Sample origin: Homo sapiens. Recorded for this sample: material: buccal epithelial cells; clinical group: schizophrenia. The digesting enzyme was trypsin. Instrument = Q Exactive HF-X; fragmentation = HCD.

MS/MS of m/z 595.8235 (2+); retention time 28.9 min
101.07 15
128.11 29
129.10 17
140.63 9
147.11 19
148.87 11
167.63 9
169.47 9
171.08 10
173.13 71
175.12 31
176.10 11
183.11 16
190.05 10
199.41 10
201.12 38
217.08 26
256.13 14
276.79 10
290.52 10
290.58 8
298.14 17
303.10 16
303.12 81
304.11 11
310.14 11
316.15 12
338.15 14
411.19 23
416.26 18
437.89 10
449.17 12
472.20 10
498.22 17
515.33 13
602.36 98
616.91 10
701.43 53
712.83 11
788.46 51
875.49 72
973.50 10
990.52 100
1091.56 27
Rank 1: VTDSSVSVQLR
How sure: near certain, 99%
Molecular formula: C49H87N15O19 | Error: +1.8 ppm | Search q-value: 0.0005
Ions assigned:
  101.07 imm(Q)
  173.13 a2
  175.12 y1
  183.11 b2-H2O
  201.12 b2
  217.08 internal TD
  298.14 b3-H2O
  304.11 internal TDS
  316.15 b3
  416.26 y3
  472.20 b5-H2O
  515.33 y4
  602.36 y5
  701.43 y6
  788.46 y7
  875.49 y8
  973.50 y9-NH3
  990.52 y9
  1091.56 y10